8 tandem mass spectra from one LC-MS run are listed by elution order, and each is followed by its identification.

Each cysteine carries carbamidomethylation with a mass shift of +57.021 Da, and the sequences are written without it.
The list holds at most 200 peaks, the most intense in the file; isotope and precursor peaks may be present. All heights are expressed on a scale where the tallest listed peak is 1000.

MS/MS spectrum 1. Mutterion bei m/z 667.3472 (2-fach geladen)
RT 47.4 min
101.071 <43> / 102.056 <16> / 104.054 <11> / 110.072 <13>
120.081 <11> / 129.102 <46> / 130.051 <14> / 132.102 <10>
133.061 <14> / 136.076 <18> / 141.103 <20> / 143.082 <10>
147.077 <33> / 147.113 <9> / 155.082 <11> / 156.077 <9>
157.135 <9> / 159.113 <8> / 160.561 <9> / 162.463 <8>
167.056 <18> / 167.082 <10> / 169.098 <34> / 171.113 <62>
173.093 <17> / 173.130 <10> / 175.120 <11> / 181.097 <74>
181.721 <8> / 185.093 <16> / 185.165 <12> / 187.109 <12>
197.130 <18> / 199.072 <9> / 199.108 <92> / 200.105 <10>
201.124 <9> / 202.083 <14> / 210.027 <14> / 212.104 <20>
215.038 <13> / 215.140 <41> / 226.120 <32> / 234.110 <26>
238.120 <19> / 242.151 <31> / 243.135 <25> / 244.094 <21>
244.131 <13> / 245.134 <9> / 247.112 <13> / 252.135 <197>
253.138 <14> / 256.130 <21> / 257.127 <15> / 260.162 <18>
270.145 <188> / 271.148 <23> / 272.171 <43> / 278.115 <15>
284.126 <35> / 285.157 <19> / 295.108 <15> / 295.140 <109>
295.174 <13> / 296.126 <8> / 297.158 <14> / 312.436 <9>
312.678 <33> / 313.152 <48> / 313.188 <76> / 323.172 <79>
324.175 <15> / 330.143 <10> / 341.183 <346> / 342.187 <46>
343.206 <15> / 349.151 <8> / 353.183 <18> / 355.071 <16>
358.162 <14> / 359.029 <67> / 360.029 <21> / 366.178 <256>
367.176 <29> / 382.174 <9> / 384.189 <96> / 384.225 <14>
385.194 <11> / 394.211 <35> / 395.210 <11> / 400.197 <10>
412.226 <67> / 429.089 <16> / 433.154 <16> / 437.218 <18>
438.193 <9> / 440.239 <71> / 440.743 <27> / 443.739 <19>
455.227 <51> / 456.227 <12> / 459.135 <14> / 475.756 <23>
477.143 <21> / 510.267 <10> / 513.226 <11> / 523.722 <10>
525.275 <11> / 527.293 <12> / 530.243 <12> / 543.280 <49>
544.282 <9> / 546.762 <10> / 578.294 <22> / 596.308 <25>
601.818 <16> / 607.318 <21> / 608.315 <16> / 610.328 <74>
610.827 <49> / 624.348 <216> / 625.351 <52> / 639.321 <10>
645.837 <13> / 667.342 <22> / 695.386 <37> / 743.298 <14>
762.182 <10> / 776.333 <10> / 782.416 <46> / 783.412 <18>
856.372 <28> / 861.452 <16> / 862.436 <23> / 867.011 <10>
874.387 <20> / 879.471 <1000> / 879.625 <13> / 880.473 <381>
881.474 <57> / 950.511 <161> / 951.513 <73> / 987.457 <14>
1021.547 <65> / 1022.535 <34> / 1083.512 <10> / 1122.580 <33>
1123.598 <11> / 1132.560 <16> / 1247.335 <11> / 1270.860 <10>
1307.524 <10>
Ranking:
#1 (carb)-APTAAPSAPPSAPR (strong, 90%)
Annotation: y9 (879.471); y9 isotope (880.473); int(PTAA) (341.183); b4-H2O (366.178); y6 (624.348); int(PTA-H2O) (252.135); int(PTA) (270.145); y10 (950.511); b3-H2O (295.140); b4 (384.189); int(PT) (199.108); int(PT-H2O) (181.097); y13++ (610.328); y10 isotope (951.513); y9++ (440.239); y4-H2O (412.226); y11 (1021.547); int(PT-CO) (171.113); y9 2nd isotope (881.474); y6 isotope (625.351); b5 (455.227); y13++ isotope (610.827); b3 (313.152); int(PTAA) isotope (342.187); y8 (782.416); y2 (272.171); y7 (695.386); int(AP) (169.098); y12 (1122.580); int(TAA-H2O) (226.120); y9++ isotope (440.743); y10++ (475.756); y9-NH3 (862.436); int(PTA) isotope (271.148); y6-NH3 (607.318); int(APS) (256.130); b2 (212.104); int(AP-CO) (141.103); int(APS-H2O) (238.120); a3 (285.157); y8 isotope (783.412); b5-H2O (437.218); int(PSAP) (353.183); int(TA) (173.093); y13-NH3++ (601.818); int(PS) (185.093); y9-H2O (861.452); y3 (343.206); int(PTA-H2O) isotope (253.138); int(TAA) (244.131); b5 isotope (456.227); y5 (527.293); b4 isotope (385.194); y1 (175.120); int(TA-H2O) (155.082); int(PS-H2O) (167.082); int(AA) (143.082); y5-NH3 (510.267)

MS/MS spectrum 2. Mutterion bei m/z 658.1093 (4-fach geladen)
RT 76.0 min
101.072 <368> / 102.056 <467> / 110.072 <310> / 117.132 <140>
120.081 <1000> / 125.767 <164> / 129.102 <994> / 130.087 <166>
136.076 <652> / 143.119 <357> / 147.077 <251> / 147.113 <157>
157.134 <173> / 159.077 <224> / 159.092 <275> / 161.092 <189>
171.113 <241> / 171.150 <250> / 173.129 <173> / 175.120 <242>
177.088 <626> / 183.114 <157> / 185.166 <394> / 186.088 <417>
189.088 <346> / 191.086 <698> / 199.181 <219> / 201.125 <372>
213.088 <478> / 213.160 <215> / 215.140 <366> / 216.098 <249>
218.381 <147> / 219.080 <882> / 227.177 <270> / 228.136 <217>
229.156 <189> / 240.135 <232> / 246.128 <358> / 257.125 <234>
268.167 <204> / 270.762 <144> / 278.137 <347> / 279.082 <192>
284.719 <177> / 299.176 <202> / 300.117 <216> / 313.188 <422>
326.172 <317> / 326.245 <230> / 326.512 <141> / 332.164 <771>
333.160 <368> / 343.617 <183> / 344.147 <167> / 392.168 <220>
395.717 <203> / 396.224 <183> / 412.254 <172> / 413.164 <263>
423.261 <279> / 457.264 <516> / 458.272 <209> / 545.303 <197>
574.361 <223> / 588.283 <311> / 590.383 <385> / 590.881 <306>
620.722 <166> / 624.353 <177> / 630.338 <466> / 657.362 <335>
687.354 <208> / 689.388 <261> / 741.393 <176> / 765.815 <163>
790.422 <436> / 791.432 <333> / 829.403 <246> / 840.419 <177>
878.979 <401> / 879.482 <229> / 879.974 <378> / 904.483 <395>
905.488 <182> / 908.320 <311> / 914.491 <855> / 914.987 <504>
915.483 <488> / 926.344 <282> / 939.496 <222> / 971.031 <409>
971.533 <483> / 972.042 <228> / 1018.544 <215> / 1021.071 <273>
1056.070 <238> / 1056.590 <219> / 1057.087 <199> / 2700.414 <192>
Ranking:
#1 M(ox)ALGQAVLAAERVPSVEVTDAKVEK picked at isotope +2 (very strong, 99%)
Annotation: y1-H2O (129.102); b2 (219.080); y17++ (914.491); b3 (332.164); a2 (191.086); y17++ isotope (914.987); y17++ 2nd isotope (915.483); y18++ isotope (971.533); imm. E (102.056); y7 (790.422); y18++ (971.031); y16++ (878.979); imm. Q (101.072); y7 isotope (791.432); b6 (588.283); y6 (689.388); y20++ (1056.070); int(GQA) (257.125); y16++ isotope (879.482); y18++ 2nd isotope (972.042); y5 (574.361); y9 (1018.544); b7 (687.354); b3-CH4SO (268.167); y7++ (395.717); int(QAVL) (412.254); y1-NH3 (130.087); y1 (147.113)

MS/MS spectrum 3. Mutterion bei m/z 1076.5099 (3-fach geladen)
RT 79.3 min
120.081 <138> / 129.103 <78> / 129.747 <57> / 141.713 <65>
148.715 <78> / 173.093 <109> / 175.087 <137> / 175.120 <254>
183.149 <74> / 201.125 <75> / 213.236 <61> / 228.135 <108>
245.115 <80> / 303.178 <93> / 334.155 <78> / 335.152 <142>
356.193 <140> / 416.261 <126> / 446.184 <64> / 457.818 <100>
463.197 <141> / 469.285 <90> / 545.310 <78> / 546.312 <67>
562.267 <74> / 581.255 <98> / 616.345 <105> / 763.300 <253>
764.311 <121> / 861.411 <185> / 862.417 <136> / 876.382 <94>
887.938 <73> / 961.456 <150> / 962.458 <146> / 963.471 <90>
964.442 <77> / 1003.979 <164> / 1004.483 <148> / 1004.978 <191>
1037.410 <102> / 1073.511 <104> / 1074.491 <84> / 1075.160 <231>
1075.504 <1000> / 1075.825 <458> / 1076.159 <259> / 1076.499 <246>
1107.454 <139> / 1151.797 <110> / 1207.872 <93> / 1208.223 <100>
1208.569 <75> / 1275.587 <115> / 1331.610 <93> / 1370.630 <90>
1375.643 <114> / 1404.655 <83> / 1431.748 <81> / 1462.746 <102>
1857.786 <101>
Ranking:
#1 VQQIVVDKAGAPTEDYDAFAACLPESDCR picked at isotope +2 (strong, 90%)
Annotation: y1 (175.120); y6 (763.300); y2 (335.152); b3 (356.193); y9 (1107.454); imm. F (120.081); b2 (228.135); y7 (876.382); b4 (469.285)

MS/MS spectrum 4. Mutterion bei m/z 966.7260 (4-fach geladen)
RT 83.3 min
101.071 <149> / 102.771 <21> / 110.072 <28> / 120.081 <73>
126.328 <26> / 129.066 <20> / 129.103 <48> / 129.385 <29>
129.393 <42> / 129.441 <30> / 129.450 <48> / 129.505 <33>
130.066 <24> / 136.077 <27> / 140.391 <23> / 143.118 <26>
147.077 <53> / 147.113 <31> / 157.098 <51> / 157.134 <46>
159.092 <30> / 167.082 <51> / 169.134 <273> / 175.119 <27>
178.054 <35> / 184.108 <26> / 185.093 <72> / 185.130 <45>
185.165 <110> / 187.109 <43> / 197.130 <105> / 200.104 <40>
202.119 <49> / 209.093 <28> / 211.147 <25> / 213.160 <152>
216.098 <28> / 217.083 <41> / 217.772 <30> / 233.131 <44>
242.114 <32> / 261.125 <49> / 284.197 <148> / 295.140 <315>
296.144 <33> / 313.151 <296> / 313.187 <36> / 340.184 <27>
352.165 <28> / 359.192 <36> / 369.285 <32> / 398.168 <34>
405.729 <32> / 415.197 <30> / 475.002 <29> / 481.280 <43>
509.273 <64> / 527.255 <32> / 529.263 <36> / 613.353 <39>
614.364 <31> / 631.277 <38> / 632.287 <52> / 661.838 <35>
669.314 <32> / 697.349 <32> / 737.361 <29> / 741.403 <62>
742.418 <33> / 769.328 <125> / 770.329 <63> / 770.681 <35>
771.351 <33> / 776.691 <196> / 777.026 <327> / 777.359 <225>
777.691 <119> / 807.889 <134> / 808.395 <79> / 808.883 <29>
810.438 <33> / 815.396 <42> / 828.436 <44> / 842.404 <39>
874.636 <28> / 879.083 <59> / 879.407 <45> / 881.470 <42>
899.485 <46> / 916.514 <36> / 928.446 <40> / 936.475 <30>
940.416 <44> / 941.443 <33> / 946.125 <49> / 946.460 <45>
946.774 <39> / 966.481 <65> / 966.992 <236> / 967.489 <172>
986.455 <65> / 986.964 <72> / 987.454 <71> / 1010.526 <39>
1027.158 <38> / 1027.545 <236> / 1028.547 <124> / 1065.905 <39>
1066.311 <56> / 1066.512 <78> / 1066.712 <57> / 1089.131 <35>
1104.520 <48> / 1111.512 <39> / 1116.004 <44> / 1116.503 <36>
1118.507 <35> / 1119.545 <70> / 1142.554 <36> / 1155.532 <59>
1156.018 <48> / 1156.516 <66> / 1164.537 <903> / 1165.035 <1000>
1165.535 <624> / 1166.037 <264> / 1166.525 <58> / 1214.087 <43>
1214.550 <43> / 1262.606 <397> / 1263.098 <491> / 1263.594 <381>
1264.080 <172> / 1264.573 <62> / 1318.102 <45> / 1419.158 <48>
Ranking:
#1 LVALSEQSAQPSQPVPGSDIEDNRLVFTDTGEFCR picked at isotope +1 (strong, 85%)
#2 LVALSEQSAQPSQ(deam)PVPGSDIEDNRLVFTDTGEFCR (very weak, 5%)
A deamidated peptide is hard to tell from a heavier isotope of the unmodified one.
Annotation under the best match: y20++ isotope (1165.035); y20++ (1164.537); y20++ 2nd isotope (1165.535); y22++ isotope (1263.098); y22++ (1262.606); y22++ 2nd isotope (1263.594); y20+++ isotope (777.026); int(QPS-H2O) (295.140); int(QPS) (313.151); int(PV-CO) (169.134); y20++ 3rd isotope (1166.037); b10 (1027.545); y20+++ 2nd isotope (777.359); y20+++ (776.691); b2 (213.160); imm. Q (101.071); b3 (284.197); y13++ (807.889); y6 (769.328); b10 isotope (1028.547); y20+++ 3rd isotope (777.691); a2 (185.165); int(PV) (197.130); y13++ isotope (808.395); imm. F (120.081); int(PS) (185.093); y16++ isotope (986.964); y20-NH3++ isotope (1156.516); y16++ (986.455); int(PSQPV) (509.273); y6 isotope (770.329); b7 (741.403); y20-H2O++ (1155.532); int(PS-CO) (157.098); int(PS-H2O) (167.082); y25+++ (946.125); y20-NH3++ (1156.018); b9 (899.485); int(AL-CO) (157.134); y23-NH3++ (1318.102); int(AL) (185.130); y25+++ isotope (946.460); b8 (828.436); y19++ (1116.004); y21++ (1214.087); b9-H2O (881.470); int(SE) (217.083); int(AQ) (200.104); b10-NH3 (1010.526); b6 (613.353); y19++ isotope (1116.503); int(QPS-H2O) isotope (296.144); b8-H2O (810.438); int(PGS) (242.114); int(QSAQ) (415.197); int(QS) (216.098); y1 (175.119)

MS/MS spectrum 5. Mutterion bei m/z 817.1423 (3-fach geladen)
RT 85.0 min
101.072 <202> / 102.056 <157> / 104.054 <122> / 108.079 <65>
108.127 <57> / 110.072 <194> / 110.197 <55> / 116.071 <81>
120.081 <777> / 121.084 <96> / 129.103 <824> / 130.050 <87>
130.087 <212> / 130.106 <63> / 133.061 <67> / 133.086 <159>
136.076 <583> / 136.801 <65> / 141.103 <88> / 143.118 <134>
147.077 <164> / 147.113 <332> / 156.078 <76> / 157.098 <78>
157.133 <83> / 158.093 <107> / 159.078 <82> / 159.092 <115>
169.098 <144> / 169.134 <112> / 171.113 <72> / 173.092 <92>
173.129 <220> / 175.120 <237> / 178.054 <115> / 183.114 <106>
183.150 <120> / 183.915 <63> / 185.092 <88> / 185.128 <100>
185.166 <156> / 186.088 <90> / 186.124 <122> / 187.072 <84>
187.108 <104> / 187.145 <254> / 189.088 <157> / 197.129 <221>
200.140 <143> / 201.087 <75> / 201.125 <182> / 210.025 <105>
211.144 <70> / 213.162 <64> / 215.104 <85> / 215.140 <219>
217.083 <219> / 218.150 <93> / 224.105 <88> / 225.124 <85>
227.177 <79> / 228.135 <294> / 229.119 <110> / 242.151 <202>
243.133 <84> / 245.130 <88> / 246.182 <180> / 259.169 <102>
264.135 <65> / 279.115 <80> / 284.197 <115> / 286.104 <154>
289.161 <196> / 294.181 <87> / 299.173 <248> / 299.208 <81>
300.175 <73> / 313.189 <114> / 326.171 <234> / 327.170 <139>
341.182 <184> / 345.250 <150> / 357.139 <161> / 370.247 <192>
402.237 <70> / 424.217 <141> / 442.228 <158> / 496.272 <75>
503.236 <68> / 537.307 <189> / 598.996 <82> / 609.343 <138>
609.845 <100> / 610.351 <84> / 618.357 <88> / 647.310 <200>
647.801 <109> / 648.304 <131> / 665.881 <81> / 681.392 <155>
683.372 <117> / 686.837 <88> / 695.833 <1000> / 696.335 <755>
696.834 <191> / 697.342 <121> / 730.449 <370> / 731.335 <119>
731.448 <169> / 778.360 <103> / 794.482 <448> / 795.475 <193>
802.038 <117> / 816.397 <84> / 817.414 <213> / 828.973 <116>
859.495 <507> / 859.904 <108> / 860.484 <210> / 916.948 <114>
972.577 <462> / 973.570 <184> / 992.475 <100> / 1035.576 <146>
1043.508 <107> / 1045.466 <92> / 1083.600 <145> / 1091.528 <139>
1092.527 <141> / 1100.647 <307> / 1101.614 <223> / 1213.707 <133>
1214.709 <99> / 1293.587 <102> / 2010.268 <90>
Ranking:
#1 IGKAPIDVPSGVTIQLEGQSLVVK picked at isotope +1 (strong, 90%)
Annotation: y1-H2O (129.103); y8 (859.495); y9 (972.577); b8 (794.482); y7 (730.449); y1 (147.113); y10 (1100.647); int(PID) (326.171); y3++ (173.129); y1-NH3 (130.087); imm. Q (101.072); b16++ (795.475); b4 (370.247); int(VPSG) (341.182); y2 (246.182); y7 isotope (731.448); imm. E (102.056); y3 (345.250); b11 (1035.576); y10-NH3 (1083.600); b13-H2O++ (609.343); a2 (143.118); y11 (1213.707); b13-H2O++ isotope (609.845); y11 isotope (1214.709); b3-H2O++ (141.103); b13++ (618.357); b13-H2O++ 2nd isotope (610.351); b14-H2O++ (665.881); b3 (299.208); b2 (171.113); y1-H2O isotope (130.106)

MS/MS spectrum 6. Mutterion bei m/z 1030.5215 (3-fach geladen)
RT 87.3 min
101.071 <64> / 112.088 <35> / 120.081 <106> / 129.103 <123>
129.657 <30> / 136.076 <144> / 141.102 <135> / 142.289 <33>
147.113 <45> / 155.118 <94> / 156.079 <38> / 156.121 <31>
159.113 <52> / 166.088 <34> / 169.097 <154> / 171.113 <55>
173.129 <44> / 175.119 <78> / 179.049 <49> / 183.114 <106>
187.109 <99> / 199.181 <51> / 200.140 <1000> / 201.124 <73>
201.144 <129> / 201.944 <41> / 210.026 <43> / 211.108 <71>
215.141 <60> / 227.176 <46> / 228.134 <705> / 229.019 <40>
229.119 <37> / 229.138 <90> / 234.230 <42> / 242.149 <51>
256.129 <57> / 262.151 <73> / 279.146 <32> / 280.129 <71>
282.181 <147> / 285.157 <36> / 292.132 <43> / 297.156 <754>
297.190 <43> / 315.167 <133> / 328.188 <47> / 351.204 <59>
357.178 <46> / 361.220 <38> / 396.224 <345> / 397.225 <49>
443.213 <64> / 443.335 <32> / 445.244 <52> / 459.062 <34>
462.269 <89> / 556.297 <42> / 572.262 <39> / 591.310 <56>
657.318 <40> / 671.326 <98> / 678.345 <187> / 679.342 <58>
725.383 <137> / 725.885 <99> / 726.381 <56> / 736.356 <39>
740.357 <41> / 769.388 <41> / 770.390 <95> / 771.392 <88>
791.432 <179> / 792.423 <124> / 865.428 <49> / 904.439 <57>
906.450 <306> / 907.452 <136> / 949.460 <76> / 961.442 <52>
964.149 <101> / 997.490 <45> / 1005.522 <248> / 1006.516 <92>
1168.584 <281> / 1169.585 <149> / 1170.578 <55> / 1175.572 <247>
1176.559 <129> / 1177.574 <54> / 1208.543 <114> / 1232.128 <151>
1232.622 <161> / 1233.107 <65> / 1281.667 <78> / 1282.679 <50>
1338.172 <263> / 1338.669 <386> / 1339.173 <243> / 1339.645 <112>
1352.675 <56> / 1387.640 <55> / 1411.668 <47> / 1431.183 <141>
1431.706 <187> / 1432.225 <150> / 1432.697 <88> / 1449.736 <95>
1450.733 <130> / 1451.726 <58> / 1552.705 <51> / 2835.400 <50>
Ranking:
#1 NISVPDIRGPDETASSPALYVDISETVSR picked at isotope +1 (very strong, 99%)
Annotation: a2 (200.140); b3-H2O (297.156); b2 (228.134); y25++ isotope (1338.669); y7++ (396.224); y8 (906.450); y10 (1168.584); y25++ (1338.172); y9 (1005.522); y22++ (1175.572); y25++ 2nd isotope (1339.173); y6 (678.345); y7 (791.432); y23++ isotope (1232.622); int(PA) (169.097); y23++ (1232.128); y10 isotope (1169.585); int(PAL) (282.181); imm. Y (136.076); y13++ (725.383); y8 isotope (907.452); int(PA-CO) (141.102); b3 (315.167); y13 isotope (1450.733); a2 isotope (201.144); int(IS-H2O) (183.114); y13++ isotope (725.885); int(SV) (187.109); y13 (1449.736); b2 isotope (229.138); y4 (462.269); y1 (175.119); y11 (1281.667); int(IS) (201.124); y2 (262.151); b2-NH3 (211.108); y13 2nd isotope (1451.726); int(SPA) (256.129); b18++ (904.439); y5 (591.310); y13++ 2nd isotope (726.381); y10 2nd isotope (1170.578); int(SV-CO) (159.113); y4-NH3 (445.244); y11 isotope (1282.679); int(VDI) (328.188); int(IS-CO) (173.129); y3 (361.220); int(DI) (229.119); imm. R-NH3 (112.088)

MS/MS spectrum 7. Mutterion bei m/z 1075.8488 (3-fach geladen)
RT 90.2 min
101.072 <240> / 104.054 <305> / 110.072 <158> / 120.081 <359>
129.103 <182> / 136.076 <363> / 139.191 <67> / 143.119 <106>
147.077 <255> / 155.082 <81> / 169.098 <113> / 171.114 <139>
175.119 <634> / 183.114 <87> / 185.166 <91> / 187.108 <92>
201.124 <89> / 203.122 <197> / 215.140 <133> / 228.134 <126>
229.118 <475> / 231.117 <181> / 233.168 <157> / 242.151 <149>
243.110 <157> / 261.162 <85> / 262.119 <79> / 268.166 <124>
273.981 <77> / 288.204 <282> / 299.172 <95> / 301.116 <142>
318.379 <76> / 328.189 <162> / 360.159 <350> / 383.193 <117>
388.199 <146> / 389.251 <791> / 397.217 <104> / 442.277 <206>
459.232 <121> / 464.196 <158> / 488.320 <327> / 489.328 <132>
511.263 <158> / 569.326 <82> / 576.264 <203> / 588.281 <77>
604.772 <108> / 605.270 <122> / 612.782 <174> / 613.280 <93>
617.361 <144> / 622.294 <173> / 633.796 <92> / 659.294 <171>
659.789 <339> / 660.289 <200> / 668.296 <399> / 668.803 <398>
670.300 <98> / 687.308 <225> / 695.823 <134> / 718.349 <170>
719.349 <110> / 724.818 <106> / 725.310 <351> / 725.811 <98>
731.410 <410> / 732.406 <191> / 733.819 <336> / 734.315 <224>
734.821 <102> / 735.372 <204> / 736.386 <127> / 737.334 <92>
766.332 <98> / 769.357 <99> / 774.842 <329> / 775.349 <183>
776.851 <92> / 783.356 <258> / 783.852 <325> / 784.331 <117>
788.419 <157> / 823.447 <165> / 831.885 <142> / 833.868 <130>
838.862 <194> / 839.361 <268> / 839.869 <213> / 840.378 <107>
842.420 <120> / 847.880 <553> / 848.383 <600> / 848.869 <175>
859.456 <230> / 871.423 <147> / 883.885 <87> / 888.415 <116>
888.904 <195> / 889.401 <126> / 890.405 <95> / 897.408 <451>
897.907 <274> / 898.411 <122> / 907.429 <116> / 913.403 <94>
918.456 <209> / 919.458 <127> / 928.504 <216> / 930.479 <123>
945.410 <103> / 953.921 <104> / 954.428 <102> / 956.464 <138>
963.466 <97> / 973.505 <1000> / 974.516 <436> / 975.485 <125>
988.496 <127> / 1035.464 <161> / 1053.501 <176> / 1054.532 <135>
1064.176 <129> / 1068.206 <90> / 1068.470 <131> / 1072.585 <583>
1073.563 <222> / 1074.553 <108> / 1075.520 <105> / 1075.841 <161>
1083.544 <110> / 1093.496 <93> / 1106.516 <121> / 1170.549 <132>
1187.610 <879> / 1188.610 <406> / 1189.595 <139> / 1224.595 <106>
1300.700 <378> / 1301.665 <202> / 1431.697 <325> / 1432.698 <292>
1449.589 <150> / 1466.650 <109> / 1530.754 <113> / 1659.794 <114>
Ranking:
#1 QNEHLLGDQGDQMVEVMLDVNQNEVTLR picked at isotope +1 (very strong, 99%)
Annotation: y8 (973.505); y10 (1187.610); y3 (389.251); y1 (175.119); b15++ isotope (848.383); y9 (1072.585); b15++ (847.880); int(VE) (229.118); b16++ (897.408); y8 isotope (974.516); y6 (731.410); y10 isotope (1188.610); b12++ (668.296); b12++ isotope (668.803); y11 (1300.700); b13-NH3++ (725.310); int(MVE) (360.159); b12-NH3++ (659.789); b13++ (733.819); b14-NH3++ (774.842); y4 (488.320); b14++ isotope (783.852); imm. M (104.054); y2 (288.204); b16++ isotope (897.907); b15-NH3++ (839.361); b14++ (783.356); a1 (101.072); y7 (859.456); b13++ isotope (734.315); b15-NH3++ isotope (839.869); b6 (735.372); b12-NH3++ isotope (660.289); int(MV-CO) (203.122); b16-NH3++ (888.904); b15-H2O++ (838.862); b14-NH3++ isotope (775.349); int(MV) (231.117); b5 (622.294); b12-H2O++ (659.294); b6-NH3 (718.349); int(VEV) (328.189); imm. H (110.072); b2 (243.110); b13-NH3 (1449.589); y5 (617.361); int(GDQ) (301.116); int(LG) (171.114); y8-NH3 (956.464); int(TL) (215.140); y4 isotope (489.328); b19-NH3++ (1068.470); b16-NH3++ isotope (889.401); b5-NH3 (605.270); b16++ 2nd isotope (898.411); b8 (907.429); b16-H2O++ (888.415); b6-NH3 isotope (719.349); b13 (1466.650); b15-NH3++ 2nd isotope (840.378); b13-H2O++ (724.818); int(LG-CO) (143.119); precursor+++ (1075.520); b17-H2O++ (953.921); b17-H2O++ isotope (954.428); b13++ 2nd isotope (734.821); b13-NH3++ isotope (725.811); int(VT) (201.124); int(VT-H2O) (183.114)

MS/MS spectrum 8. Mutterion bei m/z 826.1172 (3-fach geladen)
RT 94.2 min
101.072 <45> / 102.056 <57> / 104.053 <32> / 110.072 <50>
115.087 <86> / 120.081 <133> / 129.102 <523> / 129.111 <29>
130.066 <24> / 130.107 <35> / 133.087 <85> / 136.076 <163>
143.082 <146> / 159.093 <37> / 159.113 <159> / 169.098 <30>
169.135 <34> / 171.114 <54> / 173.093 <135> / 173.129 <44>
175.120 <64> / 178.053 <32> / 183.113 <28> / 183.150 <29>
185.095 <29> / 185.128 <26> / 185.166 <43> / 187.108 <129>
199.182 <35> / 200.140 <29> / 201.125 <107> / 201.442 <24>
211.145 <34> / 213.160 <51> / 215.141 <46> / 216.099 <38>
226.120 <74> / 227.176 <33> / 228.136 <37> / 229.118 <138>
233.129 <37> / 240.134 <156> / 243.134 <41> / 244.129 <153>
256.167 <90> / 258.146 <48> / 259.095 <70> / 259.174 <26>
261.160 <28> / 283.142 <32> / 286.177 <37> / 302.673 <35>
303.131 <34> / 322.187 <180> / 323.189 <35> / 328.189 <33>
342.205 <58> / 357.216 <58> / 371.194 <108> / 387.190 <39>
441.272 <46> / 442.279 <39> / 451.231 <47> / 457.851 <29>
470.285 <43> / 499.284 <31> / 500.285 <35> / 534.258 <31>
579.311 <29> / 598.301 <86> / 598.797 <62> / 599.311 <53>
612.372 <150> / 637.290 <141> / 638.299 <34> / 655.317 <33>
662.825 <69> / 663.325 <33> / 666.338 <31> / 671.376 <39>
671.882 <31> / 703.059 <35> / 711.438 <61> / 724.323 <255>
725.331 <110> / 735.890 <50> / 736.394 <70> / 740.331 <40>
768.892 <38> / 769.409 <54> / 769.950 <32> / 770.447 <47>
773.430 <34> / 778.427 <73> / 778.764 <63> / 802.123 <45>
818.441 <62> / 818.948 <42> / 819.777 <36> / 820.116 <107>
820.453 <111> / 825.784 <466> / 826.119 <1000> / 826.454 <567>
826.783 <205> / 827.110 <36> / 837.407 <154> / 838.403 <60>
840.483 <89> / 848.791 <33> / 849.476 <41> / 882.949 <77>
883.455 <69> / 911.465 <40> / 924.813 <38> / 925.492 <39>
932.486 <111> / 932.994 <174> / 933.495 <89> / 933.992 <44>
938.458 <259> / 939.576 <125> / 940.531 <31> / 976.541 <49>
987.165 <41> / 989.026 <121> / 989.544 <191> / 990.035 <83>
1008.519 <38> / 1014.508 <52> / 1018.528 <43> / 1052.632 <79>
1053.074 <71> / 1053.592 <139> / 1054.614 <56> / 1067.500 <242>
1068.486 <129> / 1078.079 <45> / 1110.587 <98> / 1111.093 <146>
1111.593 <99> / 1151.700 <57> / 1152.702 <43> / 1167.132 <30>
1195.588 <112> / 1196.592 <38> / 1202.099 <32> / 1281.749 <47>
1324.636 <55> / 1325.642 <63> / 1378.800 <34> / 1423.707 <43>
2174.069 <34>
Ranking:
#1 AAIDKIVEVLVEKETLSGEEFR picked at isotope +1 (very strong, 99%)
Annotation: precursor+++ isotope (826.119); precursor+++ 2nd isotope (826.454); precursor+++ (825.784); y8 (938.458); y6 (724.323); y9 (1067.500); precursor+++ 3rd isotope (826.783); y2 (322.187); y16++ isotope (932.994); int(EK-H2O) (240.134); y7 (837.407); int(DK) (244.129); b6 (612.372); b2 (143.082); y19++ isotope (1111.093); y5 (637.290); int(ID) (229.118); imm. F (120.081); y17++ (989.026); y10 (1195.588); precursor-NH3+++ isotope (820.453); y16++ (932.486); y6 isotope (725.331); b4 (371.194); int(LS) (201.125); precursor-NH3+++ (820.116); y19++ 2nd isotope (1111.593); y19++ (1110.587); b3 (256.167); b8 (840.483); y16++ 2nd isotope (933.495); y10++ (598.301); a2 (115.087); b10 (1052.632); y15++ (882.949); y3++ (226.120); y20+++ (778.427); y18++ (1053.074); y15++ isotope (883.455); y11++ (662.825); y1 (175.120); y11 isotope (1325.642); y20+++ isotope (778.764); y14++ (818.441); y10++ isotope (598.797); b7 (711.438); y7 isotope (838.403); int(IDK) (357.216); b11 (1151.700); imm. E (102.056); y11 (1324.636); int(IV) (213.160); int(EK) (258.146); y3 (451.231); int(IVEV) (441.272); int(TL) (215.141); int(LS-CO) (173.129); y16++ 3rd isotope (933.992); b11 isotope (1152.702); int(IV-CO) (185.166); y12 (1423.707); b9++ (470.285); y14++ isotope (818.948); int(EKE) (387.190); y13++ (768.892); y10 isotope (1196.592); precursor-H2O+++ (819.777); b5 isotope (500.285); y2 isotope (323.189); y5 isotope (638.299); y11++ isotope (663.325); int(VEV) (328.189); y9++ (534.258); b5 (499.284); y20++ (1167.132); int(LS-H2O) (183.113); int(AI) (185.128)

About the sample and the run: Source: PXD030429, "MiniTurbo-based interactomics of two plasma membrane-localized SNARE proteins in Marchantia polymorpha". The sample was obtained from Marchantia polymorpha. The study sets up miniTurbo-based proximity biotin labelling in the liverwort Marchantia polymorpha, using the plasma membrane SNARE proteins MpSYP12A and MpSYP13B as baits. Streptavidin pulldowns are compared with a Myc co-immunoprecipitation approach to identify candidate interactors of each SNARE. The digesting enzyme was trypsin. Precursors were fragmented using HCD; instrument: Q Exactive.